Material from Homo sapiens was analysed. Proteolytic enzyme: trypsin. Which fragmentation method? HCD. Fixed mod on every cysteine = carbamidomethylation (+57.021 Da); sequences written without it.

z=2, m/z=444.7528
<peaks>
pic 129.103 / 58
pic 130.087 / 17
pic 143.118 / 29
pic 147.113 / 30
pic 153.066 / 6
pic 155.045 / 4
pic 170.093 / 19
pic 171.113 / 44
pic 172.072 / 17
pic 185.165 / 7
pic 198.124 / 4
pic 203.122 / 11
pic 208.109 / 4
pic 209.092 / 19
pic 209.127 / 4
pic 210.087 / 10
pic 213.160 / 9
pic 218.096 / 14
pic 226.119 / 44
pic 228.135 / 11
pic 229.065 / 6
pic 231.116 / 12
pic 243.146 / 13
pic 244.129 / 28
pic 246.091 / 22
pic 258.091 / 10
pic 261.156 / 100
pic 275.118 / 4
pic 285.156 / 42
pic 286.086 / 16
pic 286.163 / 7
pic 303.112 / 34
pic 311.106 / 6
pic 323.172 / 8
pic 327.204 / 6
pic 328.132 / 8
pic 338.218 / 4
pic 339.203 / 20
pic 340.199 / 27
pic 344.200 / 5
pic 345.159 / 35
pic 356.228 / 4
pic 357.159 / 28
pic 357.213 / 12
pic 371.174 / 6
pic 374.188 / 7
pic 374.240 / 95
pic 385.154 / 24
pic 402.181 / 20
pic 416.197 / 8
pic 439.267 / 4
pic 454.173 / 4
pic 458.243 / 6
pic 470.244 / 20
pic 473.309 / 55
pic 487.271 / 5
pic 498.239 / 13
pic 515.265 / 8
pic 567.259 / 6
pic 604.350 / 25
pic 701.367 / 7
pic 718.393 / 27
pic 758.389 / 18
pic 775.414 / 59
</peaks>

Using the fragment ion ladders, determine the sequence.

From precursor m/z 444.7528 and charge 2+, the neutral mass comes to 887.491 Da.

y series (read from the C-terminus; start 19.018, water plus a proton):
y1 147.113: +128.095 = K
y2 261.156: +114.043 = N
y3 374.240: +113.084 = L/I
y4 473.309: +99.069 = V
y5 604.350: +131.041 = M
y6 718.393: +114.043 = N
y7 775.414: +57.021 = G
Remainder from the last y ion to MH+: 113.08 = L/I

b series | from N-terminus | start H+ (1.007):
b2 171.113: +170.106 = tentatively A + V, or G + L/I, order unknown
b3 285.156: +114.043 = N
b4 416.197: +131.041 = M
b5 515.265: +99.068 = V
Last b ion to whole peptide (MH+, less water): 355.22 = an open gap

Sequence matched: LGNMVLNK (theoretical mass 887.490 Da). The steps do not tell L from I, so the letters chosen there are not shown by the ladders.

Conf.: 0.99
Peak assignments:
147.113  y1 +K
261.156  y2 +N
374.240  y3 +L
473.309  y4 +V
604.350  y5 +M
718.393  y6 +N
775.414  y7 +G
171.113  b2 +LG
285.156  b3 +N
416.197  b4 +M
515.265  b5 +V
129.103  y1-H2O
130.087  y1-NH3
243.146  y2-H2O
244.129  y2-NH3
356.228  y3-H2O
357.213  y3-NH3
701.367  y6-NH3
758.389  y7-NH3
498.239  b5-NH3
143.118  a2
487.271  a5
172.072  internal GN
185.165  internal VL-CO
203.122  internal MV-CO
213.160  internal VL
218.096  internal NM-CO
228.135  internal LN
231.116  internal MV
246.091  internal NM
303.112  internal GNM
327.204  internal VLN
344.200  internal MVL
345.159  internal NMV
402.181  internal GNMV
458.243  internal NMVL